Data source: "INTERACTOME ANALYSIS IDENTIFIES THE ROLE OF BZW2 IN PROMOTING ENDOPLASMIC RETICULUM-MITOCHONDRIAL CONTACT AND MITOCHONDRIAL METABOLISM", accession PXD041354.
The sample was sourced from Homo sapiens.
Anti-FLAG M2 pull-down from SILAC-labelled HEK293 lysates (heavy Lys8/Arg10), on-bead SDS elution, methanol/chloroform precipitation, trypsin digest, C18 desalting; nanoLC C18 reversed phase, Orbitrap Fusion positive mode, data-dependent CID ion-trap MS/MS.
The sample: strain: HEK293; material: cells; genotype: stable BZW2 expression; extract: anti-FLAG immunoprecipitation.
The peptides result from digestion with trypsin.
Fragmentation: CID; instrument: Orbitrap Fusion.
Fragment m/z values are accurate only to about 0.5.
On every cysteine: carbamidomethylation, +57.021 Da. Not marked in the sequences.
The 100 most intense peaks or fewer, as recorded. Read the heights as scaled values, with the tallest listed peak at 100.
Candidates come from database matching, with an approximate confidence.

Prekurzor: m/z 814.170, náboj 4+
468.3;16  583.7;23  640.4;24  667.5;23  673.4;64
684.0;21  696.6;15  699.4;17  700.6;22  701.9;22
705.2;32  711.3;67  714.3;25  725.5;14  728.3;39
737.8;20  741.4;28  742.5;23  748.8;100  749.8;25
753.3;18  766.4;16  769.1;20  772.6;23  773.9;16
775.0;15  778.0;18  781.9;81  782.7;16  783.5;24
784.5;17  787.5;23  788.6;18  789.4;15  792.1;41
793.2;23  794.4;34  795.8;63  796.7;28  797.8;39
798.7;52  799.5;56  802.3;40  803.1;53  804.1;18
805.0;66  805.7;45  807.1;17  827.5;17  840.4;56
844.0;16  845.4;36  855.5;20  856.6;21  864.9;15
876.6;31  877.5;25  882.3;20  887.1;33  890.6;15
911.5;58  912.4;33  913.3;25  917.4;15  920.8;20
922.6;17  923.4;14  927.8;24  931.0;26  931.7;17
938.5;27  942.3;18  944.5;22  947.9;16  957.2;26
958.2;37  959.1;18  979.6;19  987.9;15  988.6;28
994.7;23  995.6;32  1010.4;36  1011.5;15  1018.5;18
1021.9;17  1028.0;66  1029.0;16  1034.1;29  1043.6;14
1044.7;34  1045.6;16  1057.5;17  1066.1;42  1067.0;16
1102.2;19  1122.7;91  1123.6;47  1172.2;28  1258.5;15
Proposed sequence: TAVIDHHNYDISDLGQHTLIVADTENLLK[Label:13C(6)15N(2)]
ID confidence: 99%
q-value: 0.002 | Precursor neutral mass: 3252.651 Da | Order taken from the database: T1-Y9, H17-L19, T24-K29
Peak annotations:
640.4,b11++
711.3,b19+++
725.5,y6+
741.4,b13++
748.8,b20+++
781.9,b21+++
797.8,b14++
802.3,y14++
805.7,b22+++
840.4,y7+
887.1,y16++
890.6,b16++
911.5,y8+
912.4,y8+ isotope
944.5,y17++
987.9,y18++
1010.4,y9+
1011.5,y9+ isotope
1044.7,y19++
1066.1,b19++
1102.2,y20++
1122.7,b20++
1172.2,b21++